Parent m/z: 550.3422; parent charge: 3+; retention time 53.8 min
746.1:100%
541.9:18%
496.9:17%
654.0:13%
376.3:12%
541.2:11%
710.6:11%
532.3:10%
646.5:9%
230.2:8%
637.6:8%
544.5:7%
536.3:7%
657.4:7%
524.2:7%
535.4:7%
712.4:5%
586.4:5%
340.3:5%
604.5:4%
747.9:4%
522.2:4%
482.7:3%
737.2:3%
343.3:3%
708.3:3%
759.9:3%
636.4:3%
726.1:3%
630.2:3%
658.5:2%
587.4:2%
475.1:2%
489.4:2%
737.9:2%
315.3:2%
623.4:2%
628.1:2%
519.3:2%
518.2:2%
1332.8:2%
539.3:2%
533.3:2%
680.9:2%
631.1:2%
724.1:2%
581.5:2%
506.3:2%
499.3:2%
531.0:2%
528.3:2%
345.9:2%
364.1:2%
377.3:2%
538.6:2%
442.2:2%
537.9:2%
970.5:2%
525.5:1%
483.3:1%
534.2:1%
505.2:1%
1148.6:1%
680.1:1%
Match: [+229.1629]-IVGLQTEAPLK[+229.1629] with a sodium ion in place of a proton (+21.982 Da) (unlocalised) (confidence 40%)
Observed mass: 1648.005 Da
Peak annotations: {"376.3": "y1 +K[+229.1629]", "489.4": "y2 +L", "586.4": "y3 +P", "657.4": "y4 +A", "604.5": "y9(2+)", "654.0": "y10(2+) +V", "343.3": "b1 +[+229.1629]-I", "496.9": "b7(2+)", "532.3": "b8(2+) +A", "637.6": "b10(2+) +PL", "315.3": "a1", "544.5": "precursor-H2O(3+)", "377.3": "y1 M+1", "587.4": "y3 M+1", "658.5": "y4 M+1"}

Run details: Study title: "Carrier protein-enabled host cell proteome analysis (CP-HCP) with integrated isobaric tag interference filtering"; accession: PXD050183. The sample comes from Escherichia coli. The study tests how a high-abundance recombinant protein (BSA) interferes with quantification of E. coli host cell proteins in TMT-multiplexed carrier-proteome experiments. It compares MS2 and MS3 (SPS with real-time search) acquisition methods and introduces an interference detection channel to flag co-isolation and co-fragmentation. Recorded for this sample: strain: DH5-alpha; material: cell lysate digest; medium: LB broth. Digestion protease: trypsin. Mass spectrometer: Orbitrap Fusion. Fragmentation method: CID. Fragment masses are of low resolution, good to about 0.5 m/z.